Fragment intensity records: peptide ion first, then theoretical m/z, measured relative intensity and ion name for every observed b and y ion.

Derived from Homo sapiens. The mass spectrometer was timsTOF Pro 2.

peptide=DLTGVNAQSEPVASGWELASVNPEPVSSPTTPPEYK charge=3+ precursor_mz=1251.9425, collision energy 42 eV
310.18=31 "y2", 330.17=30 "b3", 633.32=100 "y5", 671.34=26 "b7", 734.37=31 "y6", 764.88=53 "y14^2+"
799.39=20 "b8", 821.90=39 "y15^2+", 871.44=38 "y16^2+", 932.47=26 "y8", 1007.01=39 "y19^2+", 1015.47=44 "b10"
1106.54=34 "y10", 1211.59=39 "b12", 1302.66=25 "y12", 1478.22=24 "y28^2+", 1528.75=25 "y14"

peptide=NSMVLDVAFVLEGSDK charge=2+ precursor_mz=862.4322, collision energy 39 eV
333.12=100 "b3", 432.19=52 "b4", 965.49=23 "y9", 1292.67=11 "y12", 1391.74=48 "y13"

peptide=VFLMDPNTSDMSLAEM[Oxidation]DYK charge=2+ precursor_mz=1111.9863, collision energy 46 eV
360.23=79 "b3", 425.20=63 "y3", 491.27=61 "b4", 572.24=75 "y4", 606.30=100 "b5", 772.32=30 "y6"
885.40=89 "y7", 918.44=65 "b8", 1103.47=61 "y9", 1218.50=49 "y10", 1617.68=43 "y14"

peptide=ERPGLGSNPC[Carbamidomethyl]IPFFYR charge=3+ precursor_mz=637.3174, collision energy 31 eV
286.15=38 "b2", 365.19=68 "y5^2+", 454.73=62 "b9^2+", 485.25=34 "y3", 534.75=59 "b10^2+", 550.27=64 "y8^2+"
591.29=43 "b11^2+", 632.32=43 "y4", 697.36=61 "b7", 713.35=36 "b13^2+", 729.37=100 "y5", 811.41=55 "b8"
812.90=58 "y14^2+", 842.46=67 "y6", 1002.49=10 "y7", 1068.49=56 "b10", 1099.54=34 "y8"

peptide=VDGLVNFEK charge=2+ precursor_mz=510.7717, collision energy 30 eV
215.10=52 "b2", 272.12=100 "b3", 385.21=61 "b4", 423.22=42 "y3", 537.27=62 "y4", 636.34=52 "y5"
749.42=56 "y6", 806.44=67 "y7", 921.47=69 "y8"

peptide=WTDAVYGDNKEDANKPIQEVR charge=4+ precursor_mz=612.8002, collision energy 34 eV
403.23=38 "y3", 474.20=43 "b4", 531.29=52 "y4", 573.27=26 "b5", 585.32=46 "y10^2+", 644.37=24 "y5"
649.84=42 "y11^2+", 733.32=21 "b13^2+", 741.43=100 "y6", 770.91=41 "y13^2+", 828.42=29 "y14^2+", 856.93=45 "y15^2+"
869.52=22 "y7", 938.46=36 "y16^2+", 988.00=30 "y17^2+", 1054.60=6 "y9", 1169.63=29 "y10", 1298.67=17 "y11"

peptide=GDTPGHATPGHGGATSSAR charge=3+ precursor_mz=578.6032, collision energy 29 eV
369.16=89 "b8^2+", 499.24=89 "y11^2+", 521.27=89 "y5", 549.77=91 "y12^2+", 585.29=85 "y13^2+", 636.27=13 "b7"
653.82=49 "y14^2+", 682.33=83 "y15^2+", 706.35=100 "y8", 730.85=82 "y16^2+", 997.48=40 "y11"

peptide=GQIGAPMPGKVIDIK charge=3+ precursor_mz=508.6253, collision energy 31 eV
260.20=88 "y2", 356.19=43 "b4", 435.28=61 "y8^2+", 488.31=66 "y4", 500.80=13 "y9^2+", 549.32=82 "y10^2+"
584.84=42 "y11^2+", 587.38=48 "y5", 613.35=100 "y12^2+", 655.32=48 "b7", 669.89=51 "y13^2+", 689.38=30 "b14^2+"
715.47=43 "y6", 772.49=37 "y7", 869.55=56 "y8", 1000.59=66 "y9", 1097.64=20 "y10", 1168.68=21 "y11"

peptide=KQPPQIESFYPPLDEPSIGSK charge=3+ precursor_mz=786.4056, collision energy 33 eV
473.25=31 "y9^2+", 528.28=44 "b9^2+", 570.30=100 "y11^2+", 658.34=39 "b11^2+", 820.92=53 "b14^2+", 833.40=3 "y15^2+"
908.48=39 "b8", 1034.03=17 "b18^2+", 1042.54=13 "y10", 1055.55=31 "b9", 1139.59=24 "y11", 1218.62=24 "b10"

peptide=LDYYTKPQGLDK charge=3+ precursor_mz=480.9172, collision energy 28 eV
525.28=100 "y9^2+", 560.30=91 "y5", 606.82=68 "y10^2+", 656.29=77 "b5", 657.36=53 "y6", 664.33=41 "y11^2+"
784.39=51 "b6", 886.50=49 "y8"

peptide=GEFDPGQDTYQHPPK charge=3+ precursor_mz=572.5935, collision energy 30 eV
334.14=69 "b3", 341.22=58 "y3", 478.28=62 "y4", 634.31=100 "y11^2+", 765.35=69 "y13^2+"

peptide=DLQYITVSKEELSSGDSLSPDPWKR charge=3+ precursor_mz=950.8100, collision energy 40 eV
357.18=6 "b3", 499.77=94 "y8^2+", 520.24=46 "b4", 586.35=68 "y4", 589.31=17 "b10^2+", 633.32=40 "b5"
672.83=100 "y12^2+", 710.37=67 "b12^2+", 716.35=69 "y13^2+", 798.43=52 "y6", 885.46=52 "y7", 926.94=54 "b17^2+"
1075.53=53 "b20^2+", 1109.55=64 "y20^2+", 1166.09=27 "y21^2+", 1257.62=75 "y11"

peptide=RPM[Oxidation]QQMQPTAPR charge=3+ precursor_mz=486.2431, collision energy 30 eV
401.20=84 "b3", 529.26=51 "b4", 541.31=63 "y5", 602.28=37 "y10^2+", 657.31=100 "b5", 669.37=65 "y6"
788.35=91 "b6", 800.41=26 "y7"

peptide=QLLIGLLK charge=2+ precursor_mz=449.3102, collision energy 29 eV
242.15=42 "b2", 373.28=30 "y3", 430.30=100 "y4", 525.34=25 "b5", 543.39=39 "y5", 638.42=15 "b6"
656.47=43 "y6", 769.55=12 "y7"